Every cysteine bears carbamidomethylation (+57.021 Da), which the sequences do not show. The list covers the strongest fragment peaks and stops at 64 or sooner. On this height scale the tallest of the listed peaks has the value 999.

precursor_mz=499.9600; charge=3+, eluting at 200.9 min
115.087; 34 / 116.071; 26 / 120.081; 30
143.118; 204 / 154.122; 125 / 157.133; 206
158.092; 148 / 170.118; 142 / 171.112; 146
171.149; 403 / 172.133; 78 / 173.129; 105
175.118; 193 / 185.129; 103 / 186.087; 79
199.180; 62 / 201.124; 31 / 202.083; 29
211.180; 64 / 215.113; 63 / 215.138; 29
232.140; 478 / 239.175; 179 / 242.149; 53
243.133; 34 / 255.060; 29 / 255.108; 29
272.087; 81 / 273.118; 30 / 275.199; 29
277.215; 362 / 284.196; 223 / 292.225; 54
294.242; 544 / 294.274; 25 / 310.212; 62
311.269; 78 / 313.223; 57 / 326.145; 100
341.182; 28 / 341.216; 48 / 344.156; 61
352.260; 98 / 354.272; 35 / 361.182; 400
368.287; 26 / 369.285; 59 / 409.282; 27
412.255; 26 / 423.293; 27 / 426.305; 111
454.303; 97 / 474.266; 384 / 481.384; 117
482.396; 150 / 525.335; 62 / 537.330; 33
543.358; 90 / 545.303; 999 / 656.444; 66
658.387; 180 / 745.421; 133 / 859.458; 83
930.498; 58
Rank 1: LGLLGLANSLAIEGR picked at isotope +1
Posterior probability: 65%
Not ruled out: LGLLGLAN[+0.9840]SLAIEGR (prob. 20%)
Deamidation and a 13C precursor both add about 1 Da.
Source protein: Peroxisomal multifunctional enzyme type 2 (HSD17B4, P51659); Protein's organism: Homo sapiens
Assignments, taking the likeliest candidate: 175.118: y1, 232.140: y2, 361.182: y3, 474.266: y4, 545.303: y5, 658.387: y6, 745.421: y7, 859.458: y8, 930.498: y9, 171.112: b2, 284.196: b3, 454.303: b5, 158.092: y1-NH3, 215.113: y2-NH3, 344.156: y3-NH3, 143.118: a2, 426.305: a5, 157.133: int. LA-CO, 173.129: int. SL-CO, 185.129: int. LA, 186.087: int. AN, 201.124: int. SL, 202.083: int. NS, 215.138: int. IE-CO, 242.149: int. GLA, 243.133: int. IE, 255.108: int. ANS-H2O, 273.118: int. ANS, 341.216: int. GLLG

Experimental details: The sample under study is from Homo sapiens. Sample conditions: strain: primary human umbilical vein endothelial cells (HUVEC); material: cells; extract: nuclear protein fraction; treatment: untreated control; method: Q Exactive, data-dependent label-free. The digestion used trypsin. Fragmented by HCD.